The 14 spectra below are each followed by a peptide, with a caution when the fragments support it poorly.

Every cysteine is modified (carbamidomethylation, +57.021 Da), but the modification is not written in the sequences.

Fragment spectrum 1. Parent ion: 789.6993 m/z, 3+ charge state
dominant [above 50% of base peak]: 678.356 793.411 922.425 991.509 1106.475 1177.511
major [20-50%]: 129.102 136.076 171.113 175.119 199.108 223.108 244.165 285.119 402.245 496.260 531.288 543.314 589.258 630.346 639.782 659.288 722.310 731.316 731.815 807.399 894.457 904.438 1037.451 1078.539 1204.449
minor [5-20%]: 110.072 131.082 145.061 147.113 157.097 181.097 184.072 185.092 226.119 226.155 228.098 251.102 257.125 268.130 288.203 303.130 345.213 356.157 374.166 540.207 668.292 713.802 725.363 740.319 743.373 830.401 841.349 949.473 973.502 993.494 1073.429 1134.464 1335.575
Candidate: YSPTS[Phospho]PKYSPTSPTYSPTTPK (prob. 55%); or YSPTSPKYS[Phospho]PTSPTYSPTTPK (prob. 25%); or YSPT[Phospho]SPKYSPTSPTYSPTTPK (prob. 10%)
Ions assigned for the leading candidate:
147.113  y1
244.165  y2
345.213  y3
543.314  y5
630.346  y6
793.411  y7
894.457  y8
991.509  y9
496.260  y9²⁺
1078.539  y10
251.102  b2
841.349  b7
129.102  y1-H2O
226.155  y2-H2O
973.502  y9-H2O
743.373  b7-H3PO4
1073.429  b9-H2O
223.108  a2
136.076  imm Y

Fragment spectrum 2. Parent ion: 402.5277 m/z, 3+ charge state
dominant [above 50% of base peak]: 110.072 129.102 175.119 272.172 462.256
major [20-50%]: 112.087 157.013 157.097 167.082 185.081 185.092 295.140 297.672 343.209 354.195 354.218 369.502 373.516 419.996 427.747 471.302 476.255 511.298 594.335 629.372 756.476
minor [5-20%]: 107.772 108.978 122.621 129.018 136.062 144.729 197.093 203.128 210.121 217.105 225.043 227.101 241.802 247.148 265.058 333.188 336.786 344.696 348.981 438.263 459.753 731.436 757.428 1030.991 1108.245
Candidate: SPS[Phospho]PQGTKAPR (prob. 90%); or S[Phospho]PSPQGTKAPR (prob. 10%)
Ions assigned for the leading candidate:
175.119  y1
272.172  y2
343.209  y3
471.302  y4
629.372  y6
757.428  y7
427.747  y8²⁺
373.516  y10³⁺
185.092  b2
462.256  y9-H3PO4²⁺
167.082  b2-H2O
157.097  a2
112.087  imm R-NH3

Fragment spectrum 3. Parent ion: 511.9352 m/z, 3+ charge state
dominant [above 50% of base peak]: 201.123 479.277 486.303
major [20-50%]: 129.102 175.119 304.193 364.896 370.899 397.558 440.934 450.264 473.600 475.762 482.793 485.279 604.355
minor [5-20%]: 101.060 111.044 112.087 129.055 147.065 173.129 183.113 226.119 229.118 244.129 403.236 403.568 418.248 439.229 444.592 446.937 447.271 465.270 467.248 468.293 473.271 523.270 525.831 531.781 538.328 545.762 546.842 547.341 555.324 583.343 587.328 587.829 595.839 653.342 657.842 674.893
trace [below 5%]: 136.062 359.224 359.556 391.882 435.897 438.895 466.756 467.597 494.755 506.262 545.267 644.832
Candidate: DLDKPRRS[Phospho]PTLR (prob. 99%)
Ions assigned:
175.119  y1
486.303  y4
531.781  y8²⁺
397.558  y9³⁺
653.342  y10²⁺
435.897  y10³⁺
229.118  b2
468.293  y4-H2O
555.324  y5-H3PO4
482.793  y8-H3PO4²⁺
523.270  y8-NH3²⁺
546.842  y9-H3PO4²⁺
604.355  y10-H3PO4²⁺
644.832  y10-NH3²⁺
475.762  b8-H3PO4²⁺
201.123  a2
479.277  precursor-H3PO4³⁺
506.262  precursor-NH3³⁺
244.129  internal DK
112.087  imm R-NH3
547.341  y9-H3PO4²⁺+i

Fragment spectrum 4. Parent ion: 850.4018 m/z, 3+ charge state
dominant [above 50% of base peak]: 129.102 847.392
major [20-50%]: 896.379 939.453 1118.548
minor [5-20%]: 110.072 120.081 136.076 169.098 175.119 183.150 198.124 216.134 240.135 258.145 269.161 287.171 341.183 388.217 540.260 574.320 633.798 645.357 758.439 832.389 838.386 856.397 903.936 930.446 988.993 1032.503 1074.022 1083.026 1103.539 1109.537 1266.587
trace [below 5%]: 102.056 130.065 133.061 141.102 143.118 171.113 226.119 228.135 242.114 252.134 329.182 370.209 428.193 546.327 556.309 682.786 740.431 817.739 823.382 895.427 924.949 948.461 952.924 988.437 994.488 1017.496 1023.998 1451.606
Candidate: SKATSVALPGWSPSETRSS[Phospho]FMSR (prob. 30%); or SKATSVALPGWSPSETRS[Phospho]SFMSR (prob. 25%); or SKATSVALPGWSPS[Phospho]ETRSSFMSR (prob. 20%); or SKATSVALPGWSPSET[Phospho]RSSFMSR (prob. 20%)
Ions assigned for the leading candidate:
175.119  y1
540.260  y4
682.786  y11²⁺
1451.606  y12
896.379  y15²⁺
952.924  y16²⁺
988.437  y17²⁺
216.134  b2
287.171  b3
388.217  b4
574.320  b6
645.357  b7
758.439  b8
1266.587  y11-H3PO4
633.798  y11-H3PO4²⁺
847.392  y15-H3PO4²⁺
903.936  y16-H3PO4²⁺
939.453  y17-H3PO4²⁺
988.993  y18-H3PO4²⁺
1032.503  y19-H3PO4²⁺
1083.026  y20-H3PO4²⁺
1118.548  y21-H3PO4²⁺
198.124  b2-H2O
269.161  b3-H2O
370.209  b4-H2O
556.309  b6-H2O
740.431  b8-H2O
546.327  a6
817.739  precursor-H3PO4³⁺
143.118  internal VA-CO
171.113  internal VA
240.135  internal SVA-H2O
258.145  internal SVA
428.193  internal PGWS
102.056  imm E
120.081  imm F

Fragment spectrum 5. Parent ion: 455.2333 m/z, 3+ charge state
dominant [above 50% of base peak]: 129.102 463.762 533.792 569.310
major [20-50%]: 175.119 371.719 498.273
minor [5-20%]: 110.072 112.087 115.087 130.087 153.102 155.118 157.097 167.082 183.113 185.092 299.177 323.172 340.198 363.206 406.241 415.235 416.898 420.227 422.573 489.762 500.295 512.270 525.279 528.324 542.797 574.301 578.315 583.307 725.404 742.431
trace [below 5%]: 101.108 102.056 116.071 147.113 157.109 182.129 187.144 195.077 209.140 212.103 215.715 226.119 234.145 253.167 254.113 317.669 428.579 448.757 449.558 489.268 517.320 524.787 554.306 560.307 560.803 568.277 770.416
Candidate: KAAS[Phospho]PSPQSVRR (prob. 99%)
Ions assigned:
175.119  y1
517.320  y4
742.431  y6
371.719  y6²⁺
415.235  y7²⁺
463.762  y8²⁺
157.109  y1-H2O
500.295  y4-NH3
725.404  y6-NH3
363.206  y6-NH3²⁺
498.273  y9-H3PO4²⁺
533.792  y10-H3PO4²⁺
569.310  y11-H3PO4²⁺
182.129  b2-H2O
183.113  b2-NH3
253.167  b3-H2O
340.198  b4-H3PO4
101.108  a1
422.573  precursor-H3PO4³⁺
449.558  precursor-NH3³⁺
157.097  internal PS-CO
167.082  internal PS-H2O
185.092  internal PS
226.119  internal PQ
112.087  imm R-NH3

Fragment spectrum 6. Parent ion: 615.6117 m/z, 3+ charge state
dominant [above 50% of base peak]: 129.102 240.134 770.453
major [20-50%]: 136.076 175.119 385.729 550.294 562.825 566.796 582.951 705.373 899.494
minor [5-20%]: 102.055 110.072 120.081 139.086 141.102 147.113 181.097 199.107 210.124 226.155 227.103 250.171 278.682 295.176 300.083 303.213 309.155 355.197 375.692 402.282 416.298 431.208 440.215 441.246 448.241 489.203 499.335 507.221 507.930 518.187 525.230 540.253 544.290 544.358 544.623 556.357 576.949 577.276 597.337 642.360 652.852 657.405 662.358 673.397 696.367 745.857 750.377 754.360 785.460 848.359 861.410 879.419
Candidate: [Acetyl]-S[Phospho]KSES[Phospho]PKEPEQLRK (prob. 95%)
Ions assigned:
147.113  y1
303.213  y2
416.298  y3
544.358  y4
673.397  y5
770.453  y6
385.729  y6²⁺
899.494  y7
562.825  y9²⁺
754.360  y12²⁺
129.102  y1-H2O
441.246  y7-H2O²⁺
597.337  y10-H3PO4²⁺
705.373  y12-H3PO4²⁺
240.134  b2-H3PO4
848.359  b7-H3PO4
489.203  b8-H3PO4²⁺
582.951  precursor-H3PO4³⁺
199.107  internal EP-CO
226.155  internal PK
227.103  internal EP
355.197  internal PKE
102.055  imm E

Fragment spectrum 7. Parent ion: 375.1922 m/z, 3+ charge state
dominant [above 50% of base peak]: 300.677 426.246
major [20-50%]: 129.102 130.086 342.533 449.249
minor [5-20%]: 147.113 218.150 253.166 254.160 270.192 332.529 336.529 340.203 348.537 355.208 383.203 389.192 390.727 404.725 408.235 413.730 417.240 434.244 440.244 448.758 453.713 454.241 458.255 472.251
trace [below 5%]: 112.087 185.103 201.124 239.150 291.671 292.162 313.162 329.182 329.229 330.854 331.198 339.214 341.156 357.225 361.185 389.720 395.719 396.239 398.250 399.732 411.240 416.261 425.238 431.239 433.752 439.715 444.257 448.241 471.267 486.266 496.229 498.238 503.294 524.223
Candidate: IRSS[Phospho]PREAK (prob. 98%)
Ions assigned:
147.113  y1
218.150  y2
503.294  y4
300.677  y5²⁺
270.192  b2
357.225  b3
524.223  b4
389.192  b6²⁺
453.713  b7²⁺
129.102  y1-H2O
130.086  y1-NH3
201.124  y2-NH3
329.182  y3-H2O
486.266  y4-NH3
291.671  y5-H2O²⁺
292.162  y5-NH3²⁺
253.166  b2-NH3
339.214  b3-H2O
426.246  b4-H3PO4
404.725  b7-H3PO4²⁺
440.244  b8-H3PO4²⁺
329.229  a3
496.229  a4
342.533  precursor-H3PO4³⁺
254.160  internal PR
383.203  internal PRE
454.241  internal PREA
112.087  imm R-NH3

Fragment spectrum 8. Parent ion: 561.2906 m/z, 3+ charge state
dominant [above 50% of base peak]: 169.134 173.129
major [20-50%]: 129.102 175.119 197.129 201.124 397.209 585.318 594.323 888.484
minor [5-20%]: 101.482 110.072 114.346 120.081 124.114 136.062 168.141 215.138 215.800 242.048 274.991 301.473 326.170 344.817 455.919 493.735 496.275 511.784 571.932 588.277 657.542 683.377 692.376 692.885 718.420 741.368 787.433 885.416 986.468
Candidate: no confident match

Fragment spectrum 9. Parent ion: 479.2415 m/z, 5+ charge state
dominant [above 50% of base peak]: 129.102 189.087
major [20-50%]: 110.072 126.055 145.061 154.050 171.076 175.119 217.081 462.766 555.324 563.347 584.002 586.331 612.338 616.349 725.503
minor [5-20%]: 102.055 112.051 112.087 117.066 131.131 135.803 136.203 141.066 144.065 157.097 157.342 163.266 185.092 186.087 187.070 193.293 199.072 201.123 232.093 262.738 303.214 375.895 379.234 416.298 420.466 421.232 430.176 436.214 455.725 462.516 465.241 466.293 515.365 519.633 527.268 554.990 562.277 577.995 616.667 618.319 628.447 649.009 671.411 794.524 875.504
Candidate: SESGSPSAGGHSKPPHS[Phospho]PLVLKR (prob. 99%)
Ions assigned:
175.119  y1
303.214  y2
416.298  y3
515.365  y4
628.447  y5
725.503  y6
612.338  y10²⁺
616.667  y17³⁺
649.009  y18³⁺
217.081  b2
794.524  y7-H3PO4
466.293  y8-H3PO4²⁺
563.347  y10-H3PO4²⁺
199.072  b2-H2O
189.087  a2
186.087  internal AGG
232.093  internal SGS
102.055  imm E
110.072  imm H
112.087  imm R-NH3

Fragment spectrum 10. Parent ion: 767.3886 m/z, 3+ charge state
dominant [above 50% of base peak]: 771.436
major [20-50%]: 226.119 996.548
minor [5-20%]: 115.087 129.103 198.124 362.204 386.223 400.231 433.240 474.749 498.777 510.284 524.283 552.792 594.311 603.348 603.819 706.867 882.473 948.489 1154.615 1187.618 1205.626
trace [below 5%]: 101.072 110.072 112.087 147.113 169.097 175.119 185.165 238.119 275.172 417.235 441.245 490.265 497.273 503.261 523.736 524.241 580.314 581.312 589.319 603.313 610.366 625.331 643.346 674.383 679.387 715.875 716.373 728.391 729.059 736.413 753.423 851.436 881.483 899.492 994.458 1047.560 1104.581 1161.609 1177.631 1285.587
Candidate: no confident match

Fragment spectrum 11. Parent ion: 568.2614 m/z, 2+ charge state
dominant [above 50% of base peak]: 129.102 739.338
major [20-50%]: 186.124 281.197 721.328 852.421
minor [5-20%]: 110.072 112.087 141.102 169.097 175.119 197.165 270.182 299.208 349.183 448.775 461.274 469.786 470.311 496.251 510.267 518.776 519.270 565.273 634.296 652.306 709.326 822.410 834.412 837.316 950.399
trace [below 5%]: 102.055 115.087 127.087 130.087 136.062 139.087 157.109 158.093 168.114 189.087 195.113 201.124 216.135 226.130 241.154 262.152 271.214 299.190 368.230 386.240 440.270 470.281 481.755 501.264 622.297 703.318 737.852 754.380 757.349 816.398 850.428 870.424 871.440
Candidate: GKLSSS[Phospho]FSSR (prob. 80%); or GKLSS[Phospho]SFSSR (prob. 15%)
Ions assigned for the leading candidate:
175.119  y1
262.152  y2
349.183  y3
496.251  y4
837.316  y7
950.399  y8
186.124  b2
299.208  b3
386.240  b4
157.109  y1-H2O
158.093  y1-NH3
565.273  y5-H3PO4
652.306  y6-H3PO4
739.338  y7-H3PO4
852.421  y8-H3PO4
168.114  b2-H2O
169.097  b2-NH3
281.197  b3-H2O
368.230  b4-H2O
271.214  a3
519.270  precursor-H3PO4²⁺
201.124  internal LS
112.087  imm R-NH3

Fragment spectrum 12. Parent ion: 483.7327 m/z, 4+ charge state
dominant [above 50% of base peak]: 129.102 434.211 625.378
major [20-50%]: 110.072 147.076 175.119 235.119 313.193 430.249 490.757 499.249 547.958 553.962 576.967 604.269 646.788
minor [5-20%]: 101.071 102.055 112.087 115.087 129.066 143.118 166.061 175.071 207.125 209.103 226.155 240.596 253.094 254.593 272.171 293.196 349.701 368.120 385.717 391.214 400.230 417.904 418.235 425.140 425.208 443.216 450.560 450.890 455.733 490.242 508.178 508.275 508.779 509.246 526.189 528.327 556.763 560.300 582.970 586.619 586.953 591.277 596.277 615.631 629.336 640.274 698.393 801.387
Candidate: SSTGRDSKSS[Phospho]PHPKQPR (prob. 75%); or SSTGRDSKS[Phospho]SPHPKQPR (prob. 20%)
Ions assigned for the leading candidate:
175.119  y1
272.171  y2
400.230  y3
528.327  y4
625.378  y5
313.193  y5²⁺
430.249  y7²⁺
615.631  y16³⁺
175.071  b2
604.269  b6
508.275  y9-H3PO4²⁺
801.387  b8-H2O
147.076  a2
101.071  imm Q
110.072  imm H
112.087  imm R-NH3
508.779  y9-H3PO4²⁺+i

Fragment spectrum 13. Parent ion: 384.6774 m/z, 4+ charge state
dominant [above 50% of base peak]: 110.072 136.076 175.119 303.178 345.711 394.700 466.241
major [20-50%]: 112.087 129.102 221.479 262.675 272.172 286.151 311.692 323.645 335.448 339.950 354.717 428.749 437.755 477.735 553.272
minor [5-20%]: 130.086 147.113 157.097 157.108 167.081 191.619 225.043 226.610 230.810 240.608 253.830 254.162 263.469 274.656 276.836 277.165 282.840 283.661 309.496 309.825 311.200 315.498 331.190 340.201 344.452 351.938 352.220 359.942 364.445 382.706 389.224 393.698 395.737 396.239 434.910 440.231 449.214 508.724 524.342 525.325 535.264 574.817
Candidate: RKRT[Phospho]PS[Phospho]PSYQR (prob. 95%)
Ions assigned:
175.119  y1
303.178  y2
466.241  y3
553.272  y4
157.108  y1-H2O
286.151  y2-NH3
449.214  y3-NH3
535.264  y4-H2O
524.342  b4-H3PO4
262.675  b4-H3PO4²⁺
311.200  b5-H3PO4²⁺
394.700  b6-H3PO4²⁺
112.087  imm R-NH3
136.076  imm Y

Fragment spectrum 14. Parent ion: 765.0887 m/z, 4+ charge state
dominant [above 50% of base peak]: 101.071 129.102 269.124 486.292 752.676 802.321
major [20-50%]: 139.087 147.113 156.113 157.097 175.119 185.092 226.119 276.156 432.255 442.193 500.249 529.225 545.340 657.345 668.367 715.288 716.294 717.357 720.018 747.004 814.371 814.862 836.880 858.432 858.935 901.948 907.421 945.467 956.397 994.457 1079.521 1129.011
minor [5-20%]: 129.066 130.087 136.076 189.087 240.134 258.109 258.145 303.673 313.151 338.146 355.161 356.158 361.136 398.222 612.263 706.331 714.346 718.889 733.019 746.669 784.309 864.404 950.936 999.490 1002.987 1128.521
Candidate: no peptide assigned

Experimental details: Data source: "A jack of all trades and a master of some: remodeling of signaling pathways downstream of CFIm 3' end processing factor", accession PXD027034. Material from Homo sapiens was analysed. Instrument: Q Exactive HF.